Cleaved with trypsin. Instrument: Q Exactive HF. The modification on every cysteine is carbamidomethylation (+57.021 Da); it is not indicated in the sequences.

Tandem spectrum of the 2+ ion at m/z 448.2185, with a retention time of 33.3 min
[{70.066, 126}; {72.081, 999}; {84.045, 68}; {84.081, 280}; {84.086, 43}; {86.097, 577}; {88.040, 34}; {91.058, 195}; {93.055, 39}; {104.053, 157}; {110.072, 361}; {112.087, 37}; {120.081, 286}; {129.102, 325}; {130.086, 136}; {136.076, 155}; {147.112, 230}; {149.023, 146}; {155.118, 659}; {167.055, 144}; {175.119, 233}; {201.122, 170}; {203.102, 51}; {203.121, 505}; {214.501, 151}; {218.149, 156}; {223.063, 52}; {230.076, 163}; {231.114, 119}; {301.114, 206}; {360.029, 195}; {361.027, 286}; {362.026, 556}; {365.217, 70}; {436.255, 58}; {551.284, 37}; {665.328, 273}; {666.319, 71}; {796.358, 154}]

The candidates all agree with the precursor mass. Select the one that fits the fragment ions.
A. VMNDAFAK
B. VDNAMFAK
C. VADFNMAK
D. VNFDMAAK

A (VMNDAFAK). Ion matches (b and y): 8 for A, 4 for B, 3 for C and 3 for D.

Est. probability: 90%
Assignments:
- immonium V, 72.08
- immonium K-NH3, 84.08
- immonium D, 88.04
- immonium M, 104.05
- immonium F, 120.08
- y1-H2O, 129.10
- y1-NH3, 130.09
- y1, 147.11
- y2-NH3, 201.12
- a2, 203.12
- y2, 218.15
- b2, 231.11
- int(NDA), 301.11
- y3, 365.22
- y4, 436.26
- y5, 551.28
- y6, 665.33
- y7, 796.36